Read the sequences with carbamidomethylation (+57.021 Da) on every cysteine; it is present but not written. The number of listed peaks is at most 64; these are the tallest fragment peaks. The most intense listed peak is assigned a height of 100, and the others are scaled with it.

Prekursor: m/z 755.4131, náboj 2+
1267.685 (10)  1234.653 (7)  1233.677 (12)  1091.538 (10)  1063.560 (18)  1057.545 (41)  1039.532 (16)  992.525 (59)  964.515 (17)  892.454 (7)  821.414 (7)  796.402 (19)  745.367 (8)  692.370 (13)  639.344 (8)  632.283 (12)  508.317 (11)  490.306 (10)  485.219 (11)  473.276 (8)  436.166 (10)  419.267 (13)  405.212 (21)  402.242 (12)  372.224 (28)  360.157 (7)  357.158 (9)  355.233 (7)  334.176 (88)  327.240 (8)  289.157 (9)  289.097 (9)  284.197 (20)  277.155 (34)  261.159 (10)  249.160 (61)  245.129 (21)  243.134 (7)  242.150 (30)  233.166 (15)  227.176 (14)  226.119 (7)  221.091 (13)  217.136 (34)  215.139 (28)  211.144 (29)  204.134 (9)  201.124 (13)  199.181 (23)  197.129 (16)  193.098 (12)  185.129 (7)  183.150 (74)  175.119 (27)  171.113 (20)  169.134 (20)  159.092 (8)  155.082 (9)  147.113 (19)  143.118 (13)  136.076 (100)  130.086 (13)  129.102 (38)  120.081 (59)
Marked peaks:
- imm F, 120.081
- y1-H2O, 129.102
- y1-NH3, 130.086
- imm Y, 136.076
- y1, 147.113
- GLA internal, 242.150
- a2, 249.160
- b2, 277.155
- b3, 334.176
- PVC internal, 357.158
- YGLA internal, 405.212
- CQF internal, 436.166
- PVCQ internal, 485.219
- y4-H2O, 490.306
- y4, 508.317
- PVCQF internal, 632.283
- PVCQFL internal, 745.367
- y6, 796.402
- y8, 992.525
- y9, 1063.560
- y11, 1233.677
Possible sequences:
* LYGLAPVCQFLTK [0.99]
Mods: only the fixed ones | Monoisotopic mass: 1508.8061 Da | Precursor error: +3.7 ppm | Share of listed intensity explained: 48% | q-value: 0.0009 | Order not fixed by the main ion series: L1-Y2, P6-V7, C8-Q9, F10-T12

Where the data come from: Cleaved with trypsin. Run on Q Exactive.